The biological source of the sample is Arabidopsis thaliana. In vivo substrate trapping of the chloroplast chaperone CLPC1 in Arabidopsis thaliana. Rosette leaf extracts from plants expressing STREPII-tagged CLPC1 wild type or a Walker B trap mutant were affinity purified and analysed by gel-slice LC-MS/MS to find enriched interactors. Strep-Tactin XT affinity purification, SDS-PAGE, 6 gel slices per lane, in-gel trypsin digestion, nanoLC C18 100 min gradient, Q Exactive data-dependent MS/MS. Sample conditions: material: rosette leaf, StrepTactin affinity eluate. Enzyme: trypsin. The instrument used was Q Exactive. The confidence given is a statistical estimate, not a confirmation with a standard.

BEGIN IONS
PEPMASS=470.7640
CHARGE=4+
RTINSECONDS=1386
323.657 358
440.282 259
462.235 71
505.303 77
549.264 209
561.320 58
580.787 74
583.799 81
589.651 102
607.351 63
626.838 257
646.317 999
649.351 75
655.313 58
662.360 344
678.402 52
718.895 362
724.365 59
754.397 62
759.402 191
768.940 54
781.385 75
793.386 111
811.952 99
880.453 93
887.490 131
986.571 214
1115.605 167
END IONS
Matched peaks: 323.657 (y6++) | 462.235 (y4+) | 549.264 (y5+) | 561.320 (b11++) | 589.651 (y17+++) | 626.838 (y11++) | 646.317 (y6+) | 662.360 (y12++) | 718.895 (y13++) | 759.402 (y7+) | 811.952 (y15++) | 887.490 (y8+) | 986.571 (y9+) | 1115.605 (y10+)
Peptide call: IGSSVIAHEVKLPSGETR
Confidence in the match: near certain, 99%
PTMs: none | Formula: C81H138N24O27 | Calculated mass: 1879.0163 Da | Precursor mass error: +5.6 ppm | Explained intensity: 75% | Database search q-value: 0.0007 | Residues the ladder does not order: G2-S3, S4-V5, G15-R18